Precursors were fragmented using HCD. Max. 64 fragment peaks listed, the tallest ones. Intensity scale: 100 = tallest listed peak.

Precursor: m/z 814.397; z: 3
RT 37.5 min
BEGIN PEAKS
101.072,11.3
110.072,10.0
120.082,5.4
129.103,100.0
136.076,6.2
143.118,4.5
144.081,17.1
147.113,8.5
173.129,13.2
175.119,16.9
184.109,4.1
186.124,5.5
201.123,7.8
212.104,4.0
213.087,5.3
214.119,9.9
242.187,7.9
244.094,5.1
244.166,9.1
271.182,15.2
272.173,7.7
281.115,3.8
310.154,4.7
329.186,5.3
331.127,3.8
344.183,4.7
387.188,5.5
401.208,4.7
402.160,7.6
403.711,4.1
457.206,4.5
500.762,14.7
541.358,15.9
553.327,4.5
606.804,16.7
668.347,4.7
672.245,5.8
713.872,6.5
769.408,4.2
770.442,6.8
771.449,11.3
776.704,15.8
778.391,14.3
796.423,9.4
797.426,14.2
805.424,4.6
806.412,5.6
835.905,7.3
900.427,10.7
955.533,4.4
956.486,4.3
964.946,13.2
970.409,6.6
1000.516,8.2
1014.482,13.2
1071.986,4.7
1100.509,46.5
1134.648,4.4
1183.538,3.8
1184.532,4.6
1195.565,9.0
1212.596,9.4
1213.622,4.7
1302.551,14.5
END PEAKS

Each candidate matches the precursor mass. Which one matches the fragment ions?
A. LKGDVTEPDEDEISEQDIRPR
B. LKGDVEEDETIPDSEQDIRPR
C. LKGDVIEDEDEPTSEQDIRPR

Candidate B, LKGDVEEDETIPDSEQDIRPR. Ion matches (b and y): 11 for A, 17 for B and 11 for C.

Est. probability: 99%
Assigned peaks:
mz,ion
101.07,Q immonium
175.12,y1
242.19,b2
271.18,y4 2+
272.17,y2
344.18,int(ETI)
500.76,y8 2+
541.36,y4
606.80,y10 2+
672.25,int(PDSEQD)
713.87,y12 2+
776.70,y20 3+
778.39,y13 2+
835.91,y14 2+
900.43,y15 2+
964.95,y16 2+
1000.52,y8
1014.48,y17 2+
1071.99,y18 2+
1100.51,y19 2+
1195.57,y10-NH3
1212.60,y10